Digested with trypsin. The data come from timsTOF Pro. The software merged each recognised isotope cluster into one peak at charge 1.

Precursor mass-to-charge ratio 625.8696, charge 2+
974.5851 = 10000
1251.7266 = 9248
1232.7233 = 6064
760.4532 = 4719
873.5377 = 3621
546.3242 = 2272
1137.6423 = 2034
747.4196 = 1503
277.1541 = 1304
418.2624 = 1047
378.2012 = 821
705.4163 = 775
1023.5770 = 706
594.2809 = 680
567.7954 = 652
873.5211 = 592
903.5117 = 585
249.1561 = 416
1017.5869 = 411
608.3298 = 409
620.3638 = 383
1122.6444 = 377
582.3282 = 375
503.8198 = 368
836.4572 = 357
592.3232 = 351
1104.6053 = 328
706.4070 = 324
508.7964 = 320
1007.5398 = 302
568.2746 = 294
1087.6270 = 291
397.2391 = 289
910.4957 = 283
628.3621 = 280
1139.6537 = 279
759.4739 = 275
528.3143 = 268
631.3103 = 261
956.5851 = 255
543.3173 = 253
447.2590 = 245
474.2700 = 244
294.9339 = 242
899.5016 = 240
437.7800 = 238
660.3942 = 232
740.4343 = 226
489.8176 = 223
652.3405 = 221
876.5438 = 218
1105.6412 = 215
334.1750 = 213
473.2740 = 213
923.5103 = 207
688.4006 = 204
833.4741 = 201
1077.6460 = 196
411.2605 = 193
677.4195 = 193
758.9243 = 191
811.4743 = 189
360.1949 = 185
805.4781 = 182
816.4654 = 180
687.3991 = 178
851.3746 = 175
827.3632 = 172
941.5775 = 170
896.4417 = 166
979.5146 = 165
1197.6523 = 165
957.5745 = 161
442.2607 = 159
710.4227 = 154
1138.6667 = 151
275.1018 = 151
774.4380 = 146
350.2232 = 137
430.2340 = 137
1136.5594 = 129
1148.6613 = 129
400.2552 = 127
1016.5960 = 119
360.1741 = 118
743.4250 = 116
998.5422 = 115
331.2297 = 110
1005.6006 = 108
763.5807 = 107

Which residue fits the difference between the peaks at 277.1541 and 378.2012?
Observed difference: 101.0471. Matching residue: threonine (T). Residue mass: 101.0477.

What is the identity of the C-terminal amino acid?
Lysine [K].

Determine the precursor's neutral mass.
That works out to 1249.725 Da: (m/z − 1.00728) × 2.

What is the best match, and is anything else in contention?
LYTLK[+86.0368]QSLAK - fairly confident, 90%

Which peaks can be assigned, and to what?
y8 974.5851, y6 760.4532, y7 873.5377, y5 546.3242, y9 1137.6423, b2 277.1541, y4 418.2624, b3 378.2012, b5 705.4163, a2 249.1561, y5-H2O 528.3143, b4-H2O 473.2740, b6 833.4741, a5 677.4195, b3-H2O 360.1949, a6 805.4781, b5-H2O 687.3991, y4-H2O 400.2552, y6-NH3 743.4250, y3 331.2297

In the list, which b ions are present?
b2, b3, b5 and b6.

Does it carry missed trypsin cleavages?
None present.